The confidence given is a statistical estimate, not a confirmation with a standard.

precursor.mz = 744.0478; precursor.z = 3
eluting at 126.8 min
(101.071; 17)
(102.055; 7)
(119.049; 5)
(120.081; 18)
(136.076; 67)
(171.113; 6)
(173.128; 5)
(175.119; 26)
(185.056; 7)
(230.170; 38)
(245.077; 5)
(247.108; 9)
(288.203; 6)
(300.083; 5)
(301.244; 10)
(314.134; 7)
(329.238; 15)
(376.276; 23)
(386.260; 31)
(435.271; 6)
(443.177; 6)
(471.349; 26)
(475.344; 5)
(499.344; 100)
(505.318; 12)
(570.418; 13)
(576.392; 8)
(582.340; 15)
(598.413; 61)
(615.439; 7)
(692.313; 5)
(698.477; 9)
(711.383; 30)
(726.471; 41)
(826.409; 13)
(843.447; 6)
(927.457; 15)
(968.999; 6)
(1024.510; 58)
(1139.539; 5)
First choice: [+229.1629]-VGLVQYN[+0.9840]SDPTDEFFLR (strong)
PTMs: a TMT 6/10/11-plex tag on the N-terminus and deamidation on N7 | Theoretical neutral mass: 2229.1157 Da | Error: +2.7 ppm | Explained intensity: 86% | Cleavages seen: 14 of 16 | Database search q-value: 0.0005 | Species: Mus musculus | Residues the ladder does not order: Y6-S8
Fragment assignments: 101.071 -> immonium Q, 102.055 -> immonium E, 120.081 -> immonium F, 136.076 -> immonium Y, 171.113 -> internal GL, 175.119 -> y1, 230.170 -> intact tag, 245.077 -> internal DE, 288.203 -> y2, 301.244 -> a1, 314.134 -> internal DPT, 329.238 -> b1, 386.260 -> b2, 435.271 -> y3, 443.177 -> internal PTDE, 471.349 -> a3, 499.344 -> b3, 570.418 -> a4, 582.340 -> y4, 598.413 -> b4, 698.477 -> a5, 711.383 -> y5, 726.471 -> b5, 826.409 -> y6, 927.457 -> y7, 1024.510 -> y8, 1139.539 -> y9

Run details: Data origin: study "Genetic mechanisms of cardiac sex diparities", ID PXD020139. The sample under study is from Mus musculus. Experimental condition: material: heart; mixed conditions: sexes and strains or genotypes in one TMT set; fraction: 3. Digested with trypsin. The peptide ions were fragmented by HCD; the mass spectrometer was Q Exactive HF.